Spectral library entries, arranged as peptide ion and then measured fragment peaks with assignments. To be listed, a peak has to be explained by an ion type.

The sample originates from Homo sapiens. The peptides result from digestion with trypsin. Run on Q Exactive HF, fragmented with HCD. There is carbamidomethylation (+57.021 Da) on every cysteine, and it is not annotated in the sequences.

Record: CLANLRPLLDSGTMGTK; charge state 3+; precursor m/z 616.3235
(129.1022; 24) (y1-H2O)
(130.0863; 11) (y1-NH3)
(133.0430; 16) (a1)
(147.1129; 19) (y1)
(157.1337; 9) (internal-LA-CO)
(185.1284; 11) (internal-LA)
(228.1343; 5) (internal-NL)
(246.1271; 100) (a2)
(248.1606; 9) (y2)
(274.1218; 17) (b2)
(305.1820; 13) (y3)
(345.1591; 9) (b3)
(436.2206; 6) (y4)
(455.2724; 6) (internal-ANLR)
(554.2716; 8) (b5-H2O)
(638.3373; 5) (y12 2+)
(681.3215; 13) (y7)
(694.8812; 10) (y13 2+)
(751.9028; 22) (y14 2+)
(778.4155; 11) (y15-H2O 2+)
(787.4219; 81) (y15 2+)
(796.3492; 10) (y8)
(843.9636; 9) (y16 2+)
(1119.5706; 7) (y11)
Match confidence: 0.99